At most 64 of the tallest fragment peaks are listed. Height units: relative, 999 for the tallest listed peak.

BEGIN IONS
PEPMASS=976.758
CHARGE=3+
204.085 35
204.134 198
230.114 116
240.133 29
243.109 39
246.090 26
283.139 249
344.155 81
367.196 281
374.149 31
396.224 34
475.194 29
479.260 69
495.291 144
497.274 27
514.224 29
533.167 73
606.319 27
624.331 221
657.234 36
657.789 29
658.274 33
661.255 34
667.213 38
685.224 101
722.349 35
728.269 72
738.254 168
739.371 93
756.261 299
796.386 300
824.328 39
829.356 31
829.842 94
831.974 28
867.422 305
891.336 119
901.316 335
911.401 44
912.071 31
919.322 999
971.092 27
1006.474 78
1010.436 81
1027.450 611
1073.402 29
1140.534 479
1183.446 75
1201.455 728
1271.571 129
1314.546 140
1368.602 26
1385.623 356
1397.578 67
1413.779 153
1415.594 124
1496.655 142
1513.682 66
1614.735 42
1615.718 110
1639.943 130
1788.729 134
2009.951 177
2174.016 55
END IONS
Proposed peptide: EEC[+57.0215]EHAYPGQITQNMLC[+57.0215]AGDEKYGK, probability 0.99
Chemical formula: C122H186N34O44S3; Matched intensity: 88%; Protein match: Kallikrein-6 (KLK6, Q92876); Precursor neutral mass: 2927.252 Da; Order not fixed by the main ion series: E1-H5, P8-G9, G24-K25
Explained peaks: {"y2": 204.134, "internal TQ": 230.114, "internal QN": 243.109, "internal NM": 246.090, "internal PGQ": 283.139, "internal TQN": 344.155, "y3": 367.196, "internal QNM": 374.149, "internal PGQI": 396.224, "internal TQNM": 475.194, "y4": 495.291, "internal PGQIT": 497.274, "y9++": 514.224, "y5-H2O": 606.319, "y5": 624.331, "a5": 657.234, "b5-H2O": 667.213, "b5": 685.224, "y6-NH3": 722.349, "a6": 728.269, "b6-H2O": 738.254, "y6": 739.371, "b6": 756.261, "y7": 796.386, "b14++": 829.356, "y8": 867.422, "a7": 891.336, "b7-H2O": 901.316, "b7": 919.322, "parent-NH3+++": 971.092, "y9-NH3": 1010.436, "y9": 1027.450, "b9": 1073.402, "y10": 1140.534, "b10-H2O": 1183.446, "b10": 1201.455, "y11": 1271.571, "b11": 1314.546, "y12-NH3": 1368.602, "y12": 1385.623, "b12-H2O": 1397.578, "b12": 1415.594, "y13-NH3": 1496.655, "y13": 1513.682, "y14": 1614.735, "b15": 1788.729, "y18": 2009.951}

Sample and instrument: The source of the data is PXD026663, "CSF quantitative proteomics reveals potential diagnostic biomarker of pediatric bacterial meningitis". The sample was prepared from Homo sapiens. Recorded for this sample: material: cerebrospinal fluid. Protein cleavage by trypsin. These spectra were measured on Q Exactive. Charge deconvolution was applied to those fragments whose charge was readable.